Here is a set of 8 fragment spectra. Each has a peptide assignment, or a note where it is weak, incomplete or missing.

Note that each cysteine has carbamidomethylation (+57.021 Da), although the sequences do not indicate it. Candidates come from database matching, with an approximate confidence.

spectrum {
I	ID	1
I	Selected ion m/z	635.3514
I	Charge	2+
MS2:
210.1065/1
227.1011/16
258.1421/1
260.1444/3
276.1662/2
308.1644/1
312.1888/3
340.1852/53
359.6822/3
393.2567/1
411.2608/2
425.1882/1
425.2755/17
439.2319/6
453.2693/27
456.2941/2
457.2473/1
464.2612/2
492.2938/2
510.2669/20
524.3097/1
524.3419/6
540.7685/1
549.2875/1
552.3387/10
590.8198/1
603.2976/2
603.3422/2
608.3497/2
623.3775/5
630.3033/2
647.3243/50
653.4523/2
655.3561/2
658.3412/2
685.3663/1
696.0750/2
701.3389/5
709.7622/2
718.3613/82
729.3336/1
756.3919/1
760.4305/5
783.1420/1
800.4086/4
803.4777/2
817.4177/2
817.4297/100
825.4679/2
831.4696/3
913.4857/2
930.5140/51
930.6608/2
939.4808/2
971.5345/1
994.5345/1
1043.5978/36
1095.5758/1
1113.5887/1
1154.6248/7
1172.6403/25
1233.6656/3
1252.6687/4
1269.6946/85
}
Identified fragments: 276.17 = y2 +TR, 439.23 = y3 +Y, 510.27 = y4 +A, 647.32 = y5 +H, 718.36 = y6 +A, 359.68 = y6²⁺, 817.43 = y7 +V, 930.51 = y8 +L, 1043.60 = y9 +L, 1172.64 = y10 +E, 227.10 = b2 +PE, 340.19 = b3 +L, 453.27 = b4 +L, 552.34 = b5 +V, 623.38 = b6 +A, 760.43 = b7 +H, 831.47 = b8 +A, 994.53 = b9 +Y, 1095.58 = b10 +T, 630.30 = y5-NH3, 701.34 = y6-NH3, 800.41 = y7-NH3, 913.49 = y8-NH3, 457.25 = y8-NH3²⁺, 1154.62 = y10-H2O, 312.19 = a3, 425.28 = a4, 524.34 = a5, 803.48 = a8, 1269.69 = p
Leading candidate: PELLVAHAYTR (0.99)
Modified residues: none; Monoisotopic mass: 1268.6877 Da; Share of listed intensity explained: 92%; Precursor neutral mass: 1268.688 Da; Order not shown by the fragments: none

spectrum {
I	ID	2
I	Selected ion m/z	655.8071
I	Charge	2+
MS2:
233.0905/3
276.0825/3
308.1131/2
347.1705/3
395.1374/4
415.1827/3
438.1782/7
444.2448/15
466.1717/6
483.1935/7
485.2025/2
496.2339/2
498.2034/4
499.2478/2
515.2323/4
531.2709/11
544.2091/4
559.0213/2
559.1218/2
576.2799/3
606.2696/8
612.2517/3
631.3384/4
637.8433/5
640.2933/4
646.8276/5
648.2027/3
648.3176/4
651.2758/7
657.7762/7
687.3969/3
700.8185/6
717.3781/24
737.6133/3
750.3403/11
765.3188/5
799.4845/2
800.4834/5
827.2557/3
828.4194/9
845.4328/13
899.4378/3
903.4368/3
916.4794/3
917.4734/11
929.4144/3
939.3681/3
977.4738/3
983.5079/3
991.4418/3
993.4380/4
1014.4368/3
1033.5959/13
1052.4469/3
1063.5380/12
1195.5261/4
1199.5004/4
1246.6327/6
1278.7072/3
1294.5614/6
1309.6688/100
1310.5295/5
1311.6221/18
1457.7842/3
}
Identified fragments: 444.24 = y4, 531.27 = y5 +S, 717.38 = y7 +SV, 845.43 = y8 +Q, 916.48 = y9 +A, 1063.54 = y10 +F, 395.14 = b3 +SCF, 466.17 = b4 +A, 828.42 = y8-NH3, 899.44 = y9-NH3, 438.18 = a4, 347.17 = int. FAQ
Leading candidate: SCFAQSVSPAEK (0.99)
Modified residues: only the fixed ones; Monoisotopic mass: 1309.5973 Da; Share of listed intensity explained: 25%; Source protein: Fascin (Fscn1, Q61553); Precursor neutral mass: 1309.600 Da; Order not shown by the fragments: S1-C2, S6-V7, P9-K12

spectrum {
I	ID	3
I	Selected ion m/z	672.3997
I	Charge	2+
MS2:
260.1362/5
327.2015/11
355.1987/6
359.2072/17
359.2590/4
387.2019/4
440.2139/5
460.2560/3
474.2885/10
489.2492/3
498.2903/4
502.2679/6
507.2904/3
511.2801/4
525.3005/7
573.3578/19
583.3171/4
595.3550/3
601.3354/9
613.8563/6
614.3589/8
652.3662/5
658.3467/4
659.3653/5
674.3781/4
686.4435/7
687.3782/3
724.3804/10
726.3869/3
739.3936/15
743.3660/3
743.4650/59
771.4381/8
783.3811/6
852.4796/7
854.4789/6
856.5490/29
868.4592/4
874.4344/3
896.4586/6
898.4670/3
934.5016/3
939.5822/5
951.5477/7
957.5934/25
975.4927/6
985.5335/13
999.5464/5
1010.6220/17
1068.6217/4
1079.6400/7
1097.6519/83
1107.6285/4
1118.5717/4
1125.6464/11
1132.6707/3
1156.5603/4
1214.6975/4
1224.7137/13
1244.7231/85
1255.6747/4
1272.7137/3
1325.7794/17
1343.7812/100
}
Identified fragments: 474.29 = y4, 573.36 = y5 +V, 686.44 = y6 +L, 743.47 = y7 +G, 856.55 = y8 +L, 939.58 = y9 +T[-18.0106], 1010.62 = y10 +A, 1097.65 = y11 +S, 1244.72 = y12 +F, 601.34 = b6, 771.44 = b8 +GL, 985.53 = b10 +VD, 1079.64 = y11-H2O, 613.86 = y12-H2O²⁺, 387.20 = b4-H2O, 583.32 = b6-H2O, 1343.78 = p, 355.20 = int. SAT[-18.0106]L, 614.36 = y12-H2O²⁺+i
Leading candidate: VFSAT[-18.0106]LGLVDIVK (0.40) / VFS[-18.0106]ATLGLVDIVK (0.30)
Positional isomers that this scan does not fully resolve.
Precursor neutral mass: 1342.785 Da

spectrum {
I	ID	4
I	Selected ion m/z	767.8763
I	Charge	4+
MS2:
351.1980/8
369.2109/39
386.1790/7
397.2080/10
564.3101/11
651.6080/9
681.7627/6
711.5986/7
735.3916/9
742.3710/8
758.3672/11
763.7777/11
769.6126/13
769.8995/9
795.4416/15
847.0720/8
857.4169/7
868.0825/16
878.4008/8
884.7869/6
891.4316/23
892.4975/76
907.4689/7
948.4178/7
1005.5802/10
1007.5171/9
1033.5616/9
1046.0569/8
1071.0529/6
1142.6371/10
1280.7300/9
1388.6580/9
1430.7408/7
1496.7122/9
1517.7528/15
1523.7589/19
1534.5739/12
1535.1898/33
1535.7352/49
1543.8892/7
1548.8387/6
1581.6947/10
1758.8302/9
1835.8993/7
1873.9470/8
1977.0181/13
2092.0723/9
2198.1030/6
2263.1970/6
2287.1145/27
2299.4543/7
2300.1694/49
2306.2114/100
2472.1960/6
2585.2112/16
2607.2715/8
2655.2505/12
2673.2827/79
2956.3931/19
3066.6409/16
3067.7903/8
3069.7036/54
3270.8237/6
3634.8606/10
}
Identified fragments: 795.44 = y7, 892.50 = y8 +P, 1005.58 = y9 +L, 1142.64 = y10 +H, 1873.95 = y16, 2287.11 = y19 +M[+15.9949]EH, 891.43 = y22³⁺ +AQW, 397.21 = b4, 2655.25 = y22-NH3, 369.21 = a4
Leading candidate: LDS[-18.0106]VAQWM[+15.9949]EHFETWPAHLPIVAHAER (0.15) / LD[-18.0106]SVAQWM[+15.9949]EHFETWPAHLPIVAHAER (0.10) / LDSVAQWM[+15.9949]EHFET[-18.0106]WPAHLPIVAHAER (0.10)
Positional isomers that this scan does not fully resolve.
Precursor neutral mass: 3067.476 Da

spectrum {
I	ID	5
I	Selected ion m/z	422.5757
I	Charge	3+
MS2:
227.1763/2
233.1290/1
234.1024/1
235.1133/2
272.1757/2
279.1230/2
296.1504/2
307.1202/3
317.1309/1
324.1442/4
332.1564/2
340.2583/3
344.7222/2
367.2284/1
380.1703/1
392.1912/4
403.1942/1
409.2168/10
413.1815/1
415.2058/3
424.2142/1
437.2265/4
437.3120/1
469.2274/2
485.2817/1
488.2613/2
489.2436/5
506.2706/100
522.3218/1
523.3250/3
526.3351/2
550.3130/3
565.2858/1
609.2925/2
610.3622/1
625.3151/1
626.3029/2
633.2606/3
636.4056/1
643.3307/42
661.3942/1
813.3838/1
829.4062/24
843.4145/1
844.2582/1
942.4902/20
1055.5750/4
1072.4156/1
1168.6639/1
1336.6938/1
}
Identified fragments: 409.22 = y3 +YAR, 506.27 = y4 +P, 643.33 = y5 +H, 829.41 = y6 +W, 415.21 = y6²⁺, 942.49 = y7 +L, 1055.58 = y8 +I, 1168.66 = y9 +L, 437.31 = b4, 392.19 = y3-NH3, 488.26 = y4-H2O, 489.24 = y4-NH3, 626.30 = y5-NH3, 227.18 = int. LI, 296.15 = int. WH-CO, 324.14 = int. WH, 332.16 = int. PYA, 340.26 = int. LIL, 437.23 = int. LWH, 526.34 = int. LILW, 550.31 = int. ILWH
Leading candidate: PLILWHPYAR (0.99)
Modified residues: none; Monoisotopic mass: 1264.7081 Da; Share of listed intensity explained: 84%; Source protein: Protein Niban 2 (Niban2, Q8R1F1); Precursor neutral mass: 1264.705 Da; Order not shown by the fragments: Y8-R10

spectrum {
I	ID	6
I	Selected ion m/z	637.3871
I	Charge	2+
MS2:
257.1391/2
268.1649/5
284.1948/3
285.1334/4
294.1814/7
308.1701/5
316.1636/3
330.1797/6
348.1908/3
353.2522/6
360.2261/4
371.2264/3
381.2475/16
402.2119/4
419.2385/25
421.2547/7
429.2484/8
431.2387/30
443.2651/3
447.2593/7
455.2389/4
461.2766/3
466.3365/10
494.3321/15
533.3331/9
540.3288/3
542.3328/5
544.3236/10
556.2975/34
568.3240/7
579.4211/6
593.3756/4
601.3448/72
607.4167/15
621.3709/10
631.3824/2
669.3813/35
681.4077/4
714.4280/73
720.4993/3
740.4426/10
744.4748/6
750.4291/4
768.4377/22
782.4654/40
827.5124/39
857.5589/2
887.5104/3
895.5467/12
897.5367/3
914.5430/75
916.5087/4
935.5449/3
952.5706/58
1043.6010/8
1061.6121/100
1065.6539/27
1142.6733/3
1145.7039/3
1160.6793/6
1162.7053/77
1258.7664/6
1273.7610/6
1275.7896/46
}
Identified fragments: 294.18 = y2 +FK, 431.24 = y3 +H, 544.32 = y4 +L, 601.34 = y5 +G, 714.43 = y6 +I, 827.51 = y7 +L, 914.54 = y8 +S, 1061.61 = y9 +F, 1160.68 = y10 +V, 360.23 = b3 +LVF, 447.26 = b4 +S, 1043.60 = y9-H2O, 1142.67 = y10-H2O, 429.25 = b4-H2O, 542.33 = b5-H2O, 1273.76 = p, 257.14 = int. HF-CO, 284.19 = int. LIG, 285.13 = int. HF, 308.17 = int. GLH, 330.18 = int. FSL-H2O, 348.19 = int. FSL, 371.23 = int. SLIG, 421.25 = int. IGLH, 455.24 = int. GLHF, 461.28 = int. FSLI
Leading candidate: LVFSLIGLHFK (0.99)
Modified residues: none; Monoisotopic mass: 1272.7594 Da; Share of listed intensity explained: 48%; Precursor neutral mass: 1272.760 Da; Order not shown by the fragments: F10-K11

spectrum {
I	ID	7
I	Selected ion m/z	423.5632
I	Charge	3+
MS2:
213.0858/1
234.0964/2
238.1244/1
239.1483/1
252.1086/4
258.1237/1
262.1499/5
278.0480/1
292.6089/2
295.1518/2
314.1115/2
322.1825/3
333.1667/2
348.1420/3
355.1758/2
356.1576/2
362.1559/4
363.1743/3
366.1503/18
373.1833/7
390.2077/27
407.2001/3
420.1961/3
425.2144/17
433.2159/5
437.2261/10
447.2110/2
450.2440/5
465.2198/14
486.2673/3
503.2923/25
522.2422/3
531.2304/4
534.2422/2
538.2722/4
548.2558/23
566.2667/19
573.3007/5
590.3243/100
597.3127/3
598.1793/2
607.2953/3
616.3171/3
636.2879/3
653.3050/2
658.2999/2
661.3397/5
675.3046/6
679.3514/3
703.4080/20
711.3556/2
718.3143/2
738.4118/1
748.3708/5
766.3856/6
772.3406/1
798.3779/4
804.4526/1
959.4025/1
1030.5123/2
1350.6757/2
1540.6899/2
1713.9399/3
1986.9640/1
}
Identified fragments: 262.15 = y2 +SR, 390.21 = y3 +Q, 503.29 = y4 +L, 590.32 = y5 +S, 703.41 = y6 +I, 804.45 = y7 +T, 252.11 = b3 +GGH, 366.15 = b4 +N, 465.22 = b5 +V, 566.27 = b6 +T, 679.35 = b7 +I, 766.39 = b8 +S, 373.18 = y3-NH3, 486.27 = y4-NH3, 573.30 = y5-NH3, 234.10 = b3-H2O, 348.14 = b4-H2O, 447.21 = b5-H2O, 548.26 = b6-H2O, 661.34 = b7-H2O, 748.37 = b8-H2O, 437.23 = a5, 538.27 = a6
Leading candidate: GGHNVTISLQSR (0.99)
Modified residues: none; Monoisotopic mass: 1267.6633 Da; Share of listed intensity explained: 73%; Source protein: 26S proteasome non-ATPase regulatory subunit 1 (Psmd1, Q3TXS7); Precursor neutral mass: 1267.668 Da; Order not shown by the fragments: G1-H3, S11-R12

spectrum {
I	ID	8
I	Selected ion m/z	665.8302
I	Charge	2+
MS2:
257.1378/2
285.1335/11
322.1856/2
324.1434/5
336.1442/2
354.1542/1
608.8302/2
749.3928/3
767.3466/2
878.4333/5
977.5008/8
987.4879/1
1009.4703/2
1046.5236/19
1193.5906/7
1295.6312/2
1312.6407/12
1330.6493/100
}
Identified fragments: 322.19 = y2 +FR, 749.39 = y6, 878.43 = y7 +E, 977.50 = y8 +V, 1046.52 = y9 +S[-18.0106], 1193.59 = y10 +F, 285.13 = b2 +HF, 354.15 = b3 +S[-18.0106], 767.35 = b7, 1009.47 = b9 +LE, 336.14 = b3-H2O, 257.14 = a2, 1330.65 = p
Leading candidate: HFS[-18.0106]VEGQLEFR (0.90)
Modified residues: dehydration on S3; Monoisotopic mass: 1329.6466 Da; Share of listed intensity explained: 88%; Precursor neutral mass: 1329.646 Da; Order not shown by the fragments: G6-Q7, L8-E9, F10-R11

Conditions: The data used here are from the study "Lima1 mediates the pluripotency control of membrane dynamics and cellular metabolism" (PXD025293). Organism(s): Mus musculus. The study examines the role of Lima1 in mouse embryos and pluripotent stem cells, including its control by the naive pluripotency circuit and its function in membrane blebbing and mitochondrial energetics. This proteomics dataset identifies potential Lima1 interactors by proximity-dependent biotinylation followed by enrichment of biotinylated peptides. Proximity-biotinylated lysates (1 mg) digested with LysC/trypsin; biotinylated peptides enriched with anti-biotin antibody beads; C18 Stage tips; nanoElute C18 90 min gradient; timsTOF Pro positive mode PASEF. Proteins were proteolysed with trypsin. The instrument was timsTOF Pro. The software merged each recognised isotope cluster into one peak at charge 1.